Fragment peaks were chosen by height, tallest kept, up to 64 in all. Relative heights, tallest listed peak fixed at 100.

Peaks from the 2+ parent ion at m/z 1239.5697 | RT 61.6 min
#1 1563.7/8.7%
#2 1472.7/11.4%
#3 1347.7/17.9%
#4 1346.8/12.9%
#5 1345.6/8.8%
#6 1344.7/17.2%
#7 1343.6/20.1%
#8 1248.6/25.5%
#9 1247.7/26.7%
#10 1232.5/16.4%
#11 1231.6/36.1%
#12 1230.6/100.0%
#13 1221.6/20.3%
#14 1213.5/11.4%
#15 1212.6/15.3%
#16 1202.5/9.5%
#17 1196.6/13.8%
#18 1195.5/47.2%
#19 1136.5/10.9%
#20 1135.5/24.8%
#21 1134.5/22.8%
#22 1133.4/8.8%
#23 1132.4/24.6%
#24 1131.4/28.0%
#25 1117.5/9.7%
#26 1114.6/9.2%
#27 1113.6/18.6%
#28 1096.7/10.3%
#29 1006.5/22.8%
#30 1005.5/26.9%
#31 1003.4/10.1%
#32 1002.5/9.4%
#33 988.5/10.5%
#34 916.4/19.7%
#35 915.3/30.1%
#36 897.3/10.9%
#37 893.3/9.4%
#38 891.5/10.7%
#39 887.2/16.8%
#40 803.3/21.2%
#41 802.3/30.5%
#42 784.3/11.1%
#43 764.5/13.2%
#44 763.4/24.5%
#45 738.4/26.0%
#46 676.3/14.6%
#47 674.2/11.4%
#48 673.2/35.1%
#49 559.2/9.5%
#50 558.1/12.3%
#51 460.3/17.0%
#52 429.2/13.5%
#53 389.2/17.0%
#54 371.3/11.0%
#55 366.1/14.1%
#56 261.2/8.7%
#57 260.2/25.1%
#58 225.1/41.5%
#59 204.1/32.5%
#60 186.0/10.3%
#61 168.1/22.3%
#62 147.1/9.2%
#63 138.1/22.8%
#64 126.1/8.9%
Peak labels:
y1 +K	147.1
y2 +L	260.2
y3 +E	389.2
y4 +A	460.3
y6 +SQ[Deamidated]	676.3
y7 +S	763.4
y8 +Q	891.5
y9 +N	1005.5
y10 +E	1134.5
y11 +L	1247.7
y12 +V	1346.8
y13++ +E	738.4
b2 +HS	225.1
b4 +GF	429.2
b5 +E	558.1
b6 +D	673.2
b7 +E	802.3
b8 +L	915.3
b9 +S	1002.5
b10 +E	1131.4
b12 +VL	1343.6
b13 +E	1472.7
y3-H2O	371.3
y9-NH3	988.5
y10-NH3	1117.5
b7-H2O	784.3
b8-H2O	897.3
a11	1202.5
b6 M+1	674.2
y7 M+1	764.5
b8 M+1	916.4
b10 M+1	1132.4
y11 M+1	1248.6
b12 M+1	1344.7
Likeliest peptide: HSGFEDELSEVLENQSSQ[Deamidated]AELK at M+1
Chance of being right: 80%
Other possibilities: HSGFEDELSEVLEN[Deamidated]QSSQ[Deamidated]AELK, 5%; another sequence or form, 15%
The extra dalton could be deamidation or an isotope peak.
Protein match: Chromogranin-A (CHGA, P10645) | Species: Homo sapiens

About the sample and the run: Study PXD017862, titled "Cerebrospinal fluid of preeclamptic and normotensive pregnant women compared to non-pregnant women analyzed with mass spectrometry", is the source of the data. Organism: Homo sapiens. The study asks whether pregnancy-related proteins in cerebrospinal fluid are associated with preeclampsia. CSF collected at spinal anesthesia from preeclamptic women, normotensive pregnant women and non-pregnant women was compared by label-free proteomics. Conditions of this sample: material: cerebrospinal fluid. The peptides come from proteins digested with trypsin. The instrument in this experiment was Orbitrap Fusion Lumos; ions were fragmented by HCD. The fragment scans are low resolution (about ±0.5 m/z).